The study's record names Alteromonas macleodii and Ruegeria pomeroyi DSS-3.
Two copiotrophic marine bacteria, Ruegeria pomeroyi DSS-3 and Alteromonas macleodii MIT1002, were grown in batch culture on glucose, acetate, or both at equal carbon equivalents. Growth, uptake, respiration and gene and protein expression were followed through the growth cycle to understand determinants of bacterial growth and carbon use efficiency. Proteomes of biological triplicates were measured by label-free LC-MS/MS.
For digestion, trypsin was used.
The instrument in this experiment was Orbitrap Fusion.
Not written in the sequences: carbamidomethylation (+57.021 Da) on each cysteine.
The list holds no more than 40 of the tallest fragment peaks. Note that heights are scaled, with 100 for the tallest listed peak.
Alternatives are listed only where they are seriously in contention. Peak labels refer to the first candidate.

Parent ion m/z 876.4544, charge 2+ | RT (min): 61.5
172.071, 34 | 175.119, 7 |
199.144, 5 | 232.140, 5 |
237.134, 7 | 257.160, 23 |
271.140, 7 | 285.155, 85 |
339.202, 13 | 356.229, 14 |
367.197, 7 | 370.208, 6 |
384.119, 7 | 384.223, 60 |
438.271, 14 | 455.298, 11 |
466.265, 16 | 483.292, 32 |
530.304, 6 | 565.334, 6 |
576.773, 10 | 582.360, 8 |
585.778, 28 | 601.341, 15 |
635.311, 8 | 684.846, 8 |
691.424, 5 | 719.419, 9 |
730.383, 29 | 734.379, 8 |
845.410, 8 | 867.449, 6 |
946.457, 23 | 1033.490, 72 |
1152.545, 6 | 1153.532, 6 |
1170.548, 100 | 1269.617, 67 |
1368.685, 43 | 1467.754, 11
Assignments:
y11 1170.548
b3 285.155
y10 1033.490
y12 1269.617
b4 384.223
y13 1368.685
b2 172.071
b5 483.292
y7 730.383
y11++ 585.778
a3 257.160
y9 946.457
b5-NH3 466.265
y6 601.341
a4 356.229
a5 455.298
y14 1467.754
y11-H2O++ 576.773
b7 719.419
b6 582.360
y12++ 635.311
y13++ 684.846
y8 845.410
y14++ 734.379
int. VH 237.134
b4-NH3 367.197
y1 175.119
y11-NH3 1153.532
y5 530.304
y11-H2O 1152.545
int. AGQL 370.208
p-H2O++ 867.449
b6-NH3 565.334
a7 691.424
y2 232.140
int. VV 199.144
Possible peptides:
1) GNIVVVHSTDEAGQLGR: near certain, 98%
Modifications: none
Elemental formula: C73H122N24O26
Monoisotopic mass: 1750.8962 Da
Error: -1.1 ppm
Explained intensity: 95%
Backbone bonds with an ion: 13 of 16
Species: Ruegeria pomeroyi
Neutral mass: 1750.894 Da
Residues whose order the peaks leave open: G1-N2, G13-L15